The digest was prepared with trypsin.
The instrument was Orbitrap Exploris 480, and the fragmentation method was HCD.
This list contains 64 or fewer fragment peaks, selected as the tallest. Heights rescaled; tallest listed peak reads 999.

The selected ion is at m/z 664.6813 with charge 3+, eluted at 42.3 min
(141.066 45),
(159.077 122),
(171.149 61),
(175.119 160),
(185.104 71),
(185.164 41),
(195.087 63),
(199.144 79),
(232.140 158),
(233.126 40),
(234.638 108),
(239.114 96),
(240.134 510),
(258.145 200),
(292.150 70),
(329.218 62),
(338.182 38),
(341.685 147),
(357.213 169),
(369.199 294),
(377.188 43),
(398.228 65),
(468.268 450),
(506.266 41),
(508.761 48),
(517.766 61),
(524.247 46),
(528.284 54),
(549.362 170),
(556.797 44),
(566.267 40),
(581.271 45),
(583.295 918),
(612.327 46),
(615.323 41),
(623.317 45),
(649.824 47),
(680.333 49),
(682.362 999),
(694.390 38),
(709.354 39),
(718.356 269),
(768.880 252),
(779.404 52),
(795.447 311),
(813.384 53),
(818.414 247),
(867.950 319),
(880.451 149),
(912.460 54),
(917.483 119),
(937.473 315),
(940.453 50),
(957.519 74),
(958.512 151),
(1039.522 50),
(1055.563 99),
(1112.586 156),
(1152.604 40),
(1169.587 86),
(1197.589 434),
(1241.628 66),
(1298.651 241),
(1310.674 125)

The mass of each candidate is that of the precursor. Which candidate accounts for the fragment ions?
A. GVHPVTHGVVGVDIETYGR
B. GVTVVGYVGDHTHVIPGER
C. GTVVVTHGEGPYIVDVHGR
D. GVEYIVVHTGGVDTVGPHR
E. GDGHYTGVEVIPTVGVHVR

Candidate C, GTVVVTHGEGPYIVDVHGR.

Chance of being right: 0.99
Annotated peaks:
b2-H2O	141.066
b2	159.077
internal VV-CO	171.149
y1	175.119
y3^2+	185.104
internal HG	195.087
internal VV	199.144
y2	232.140
y4^2+	234.638
internal TH	239.114
b3-H2O	240.134
b3	258.145
y5^2+	292.150
a4	329.218
internal VTH	338.182
y6^2+	341.685
b4	357.213
y3	369.199
y7^2+	398.228
y4	468.268
b11-H2O^2+	508.761
b11^2+	517.766
y9^2+	528.284
y10^2+	556.797
y5-NH3	566.267
y5	583.295
y12^2+	649.824
y6	682.362
b7	694.390
y13-H2O^2+	709.354
y13^2+	718.356
y14^2+	768.880
y7	795.447
y15^2+	818.414
y16^2+	867.950
b9	880.451
y17^2+	917.483
b10	937.473
y8	958.512
y9	1055.563
y10	1112.586
b12	1197.589
y11	1241.628
y12	1298.651
b13	1310.674